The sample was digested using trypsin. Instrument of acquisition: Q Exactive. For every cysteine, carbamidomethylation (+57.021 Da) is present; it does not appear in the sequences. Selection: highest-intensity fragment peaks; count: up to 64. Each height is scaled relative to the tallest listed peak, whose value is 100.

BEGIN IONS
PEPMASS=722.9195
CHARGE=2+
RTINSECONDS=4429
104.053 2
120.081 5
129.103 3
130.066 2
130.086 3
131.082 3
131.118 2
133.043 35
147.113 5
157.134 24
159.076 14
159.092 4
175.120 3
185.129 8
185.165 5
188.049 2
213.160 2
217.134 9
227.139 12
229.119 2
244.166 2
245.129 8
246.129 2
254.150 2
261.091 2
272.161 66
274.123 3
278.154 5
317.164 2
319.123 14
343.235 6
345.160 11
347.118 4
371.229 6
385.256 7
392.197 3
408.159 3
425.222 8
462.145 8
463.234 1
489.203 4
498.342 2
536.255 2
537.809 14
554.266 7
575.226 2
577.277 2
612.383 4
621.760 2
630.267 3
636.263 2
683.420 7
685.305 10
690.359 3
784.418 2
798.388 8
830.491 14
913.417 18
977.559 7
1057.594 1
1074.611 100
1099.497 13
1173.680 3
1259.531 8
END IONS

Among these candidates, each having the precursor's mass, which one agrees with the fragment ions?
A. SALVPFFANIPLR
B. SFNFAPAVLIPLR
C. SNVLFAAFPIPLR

Choose A, SALVPFFANIPLR. b and y ions that find a matching peak: 13 for A, 3 for B and 3 for C.

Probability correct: 99%
Assignments: y1 175.120 | y3 385.256 | y4 498.342 | y5 612.383 | y6 683.420 | y7 830.491 | y8 977.559 | y9 1074.611 | y9(2+) 537.809 | y10 1173.680 | b2 159.076 | b3 272.161 | b4 371.229 | y9-17 1057.594 | b3-18 254.150 | a2 131.082 | a3 244.166 | a4 343.235 | internal LV-28 185.165 | internal LV 213.160 | internal PF-28 217.134 | internal PF 245.129 | internal PFF 392.197 | internal PFFA 463.234 | internal PFFAN 577.277 | internal PFFANI 690.359 | Imm-F 120.081 | internal PF iso1 246.129
Likely also present: ALCWDIMEFMK (2+), giving y1 147.113 | b2 185.129 | y2 278.154 | b3 345.160 | y3 425.222 | y4 554.266 | y5 685.305 | y6 798.388 | y7 913.417 | y8 1099.497 | y9 1259.531